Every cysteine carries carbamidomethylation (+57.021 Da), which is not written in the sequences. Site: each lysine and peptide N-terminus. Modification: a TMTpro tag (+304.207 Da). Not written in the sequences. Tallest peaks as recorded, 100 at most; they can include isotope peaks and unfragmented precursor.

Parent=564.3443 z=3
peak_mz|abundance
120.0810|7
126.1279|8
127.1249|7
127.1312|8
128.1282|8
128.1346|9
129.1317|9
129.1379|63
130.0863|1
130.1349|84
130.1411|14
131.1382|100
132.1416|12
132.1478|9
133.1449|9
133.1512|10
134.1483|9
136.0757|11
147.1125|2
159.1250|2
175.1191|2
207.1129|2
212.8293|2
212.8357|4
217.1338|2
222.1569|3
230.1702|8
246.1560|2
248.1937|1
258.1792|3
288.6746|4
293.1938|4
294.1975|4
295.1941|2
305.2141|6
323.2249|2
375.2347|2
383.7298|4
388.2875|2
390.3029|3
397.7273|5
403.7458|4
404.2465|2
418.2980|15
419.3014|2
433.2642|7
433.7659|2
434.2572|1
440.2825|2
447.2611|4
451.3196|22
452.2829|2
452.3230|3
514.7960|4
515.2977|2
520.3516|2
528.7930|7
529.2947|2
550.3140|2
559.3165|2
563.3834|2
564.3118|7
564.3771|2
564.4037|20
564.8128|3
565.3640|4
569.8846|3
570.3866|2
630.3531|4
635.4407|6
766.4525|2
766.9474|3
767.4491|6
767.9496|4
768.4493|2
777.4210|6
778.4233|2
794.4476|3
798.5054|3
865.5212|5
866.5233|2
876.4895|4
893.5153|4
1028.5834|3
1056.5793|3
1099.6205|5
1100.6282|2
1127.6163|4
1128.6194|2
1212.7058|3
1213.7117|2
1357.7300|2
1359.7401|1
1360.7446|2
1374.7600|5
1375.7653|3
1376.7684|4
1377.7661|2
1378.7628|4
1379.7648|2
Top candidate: RDAFVYAIK, 0.99
Precursor error: +2.8 ppm | Bonds covered: 6 of 8 | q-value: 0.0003
What each peak is: 131.1382: reporter, 130.1349: reporter, 129.1379: reporter, 451.3196: y(1), 130.1411: reporter, 132.1416: reporter, 136.0757: imm Y, 133.1512: reporter, 133.1449: reporter, 129.1317: reporter, 132.1478: reporter, 134.1483: reporter, 128.1346: reporter, 128.1282: reporter, 127.1312: reporter, 126.1279: reporter, 127.1249: reporter, 120.0810: imm F, 528.7930: b(6)++, 777.4210: b(4)-NH3, 305.2141: whole tag, 635.4407: y(3), 1099.6205: a(7), 865.5212: a(5), 397.7273: b(4)++, 288.6746: b(2)++, 630.3531: b(3)-NH3, 447.2611: b(5)++, 876.4895: b(5)-NH3, 893.5153: b(5), 1127.6163: b(7), 1028.5834: a(6), 1056.5793: b(6), 452.3230: y(1) isotope, 798.5054: y(4), 794.4476: b(4), 559.3165: b(2)-NH3, 1100.6282: a(7) isotope, 766.4525: a(4), 529.2947: b(6)++ isotope, 866.5233: a(5) isotope, 778.4233: b(4)-NH3 isotope, 1128.6194: b(7) isotope

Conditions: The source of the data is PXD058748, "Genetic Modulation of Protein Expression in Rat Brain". Species sampled: Rattus norvegicus. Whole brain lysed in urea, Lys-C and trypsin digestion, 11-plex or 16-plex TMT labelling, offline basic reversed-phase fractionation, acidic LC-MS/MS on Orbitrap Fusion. Peptides were produced with trypsin as the protease. Fragmentation by HCD; spectra measured on Orbitrap Fusion.